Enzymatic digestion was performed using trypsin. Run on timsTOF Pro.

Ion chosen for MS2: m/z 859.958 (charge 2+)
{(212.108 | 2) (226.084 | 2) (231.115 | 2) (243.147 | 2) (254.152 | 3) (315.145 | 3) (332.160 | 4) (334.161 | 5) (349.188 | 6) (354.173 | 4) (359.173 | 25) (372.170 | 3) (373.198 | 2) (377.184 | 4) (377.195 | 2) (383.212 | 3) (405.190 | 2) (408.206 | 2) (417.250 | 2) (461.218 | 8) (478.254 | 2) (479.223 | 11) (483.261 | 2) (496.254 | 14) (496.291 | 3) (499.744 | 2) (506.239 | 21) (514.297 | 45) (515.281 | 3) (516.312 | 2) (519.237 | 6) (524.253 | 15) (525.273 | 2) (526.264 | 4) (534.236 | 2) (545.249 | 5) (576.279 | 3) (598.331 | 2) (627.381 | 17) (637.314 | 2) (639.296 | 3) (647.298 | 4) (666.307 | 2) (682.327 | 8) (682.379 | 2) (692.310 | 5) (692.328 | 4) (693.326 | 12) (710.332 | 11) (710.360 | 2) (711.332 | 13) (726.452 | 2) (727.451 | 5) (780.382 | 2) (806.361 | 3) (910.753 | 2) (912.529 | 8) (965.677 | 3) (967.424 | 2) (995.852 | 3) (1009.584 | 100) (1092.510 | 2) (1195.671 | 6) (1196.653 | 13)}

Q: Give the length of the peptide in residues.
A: 14 residues in total.

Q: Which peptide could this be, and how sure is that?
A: AGTFFWPWVIPLER
Confidence: 99%

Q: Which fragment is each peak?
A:
349.188  a4
359.173  b4-H2O
377.184  b4
417.250  y3
496.254  a5
496.291  y4-H2O
506.239  b5-H2O
514.297  y4
524.253  b5
598.331  y9++
627.381  y5
692.328  b6-H2O
710.332  b6
726.452  y6
912.529  y7
1009.584  y8
1092.510  b9
1195.671  y9

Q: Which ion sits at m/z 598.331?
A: Peak at m/z 598.331, assigned y9++: the last 9 residues (WPWVIPLER), charge 2+.

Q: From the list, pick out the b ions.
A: b4, b5, b6 and b9.